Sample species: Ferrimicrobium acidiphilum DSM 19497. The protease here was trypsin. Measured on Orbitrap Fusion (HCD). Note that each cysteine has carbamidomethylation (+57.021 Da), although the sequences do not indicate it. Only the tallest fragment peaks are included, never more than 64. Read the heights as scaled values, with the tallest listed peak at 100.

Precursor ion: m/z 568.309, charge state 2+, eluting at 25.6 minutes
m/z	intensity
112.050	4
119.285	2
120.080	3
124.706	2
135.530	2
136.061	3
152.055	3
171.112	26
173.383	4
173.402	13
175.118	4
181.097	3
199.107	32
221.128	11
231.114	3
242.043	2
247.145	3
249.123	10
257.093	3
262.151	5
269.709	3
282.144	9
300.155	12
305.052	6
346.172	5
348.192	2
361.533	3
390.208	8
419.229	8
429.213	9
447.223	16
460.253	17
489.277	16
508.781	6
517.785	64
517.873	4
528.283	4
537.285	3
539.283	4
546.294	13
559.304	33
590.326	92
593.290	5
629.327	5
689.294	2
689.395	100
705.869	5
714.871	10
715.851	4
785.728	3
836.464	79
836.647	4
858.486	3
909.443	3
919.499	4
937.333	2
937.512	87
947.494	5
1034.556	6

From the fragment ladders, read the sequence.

The neutral mass is 1134.603 Da for the 2+ precursor at m/z 568.309.

y ladder, starting at 19.018 for water plus a proton, read from the C-terminus:
y1 175.118: +156.100 = R
y2 262.151: +87.033 = S
y3 390.208: +128.057 = Q
y4 489.277: +99.069 = V
y5 590.326: +101.049 = T
y6 689.395: +99.069 = V
y7 836.464: +147.069 = F
y8 937.512: +101.048 = T
y9 1034.556: +97.044 = P
Subtract the last y ion from the whole peptide (MH+): 101.05 = T

The b-ion series, read from the N-terminus, with a start of 1.007 (one proton):
b2 199.107: +198.100 = a gap that may be P + T (this step gives no order)
b3 300.155: +101.048 = T
b4 447.223: +147.068 = F
b5 546.294: +99.071 = V

The spectrum matches TPTFVTVQSR, whose calculated mass is 1134.603 Da.

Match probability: 99%
Peak identities: 120.080 (imm F), 171.112 (a2), 175.118 (y1), 181.097 (b2-H2O), 199.107 (b2), 221.128 (int. TF-CO), 231.114 (int. TF-H2O), 247.145 (int. FV), 249.123 (int. TF), 262.151 (y2), 282.144 (b3-H2O), 300.155 (b3), 348.192 (int. TFV), 390.208 (y3), 419.229 (a4), 429.213 (b4-H2O), 447.223 (b4), 460.253 (y8-H2O++), 489.277 (y4), 508.781 (y9-H2O++), 517.785 (y9++), 528.283 (b5-H2O), 546.294 (b5), 559.304 (prec-H2O++), 590.326 (y5), 629.327 (b6-H2O), 689.395 (y6), 836.464 (y7), 919.499 (y8-H2O), 937.512 (y8), 1034.556 (y9)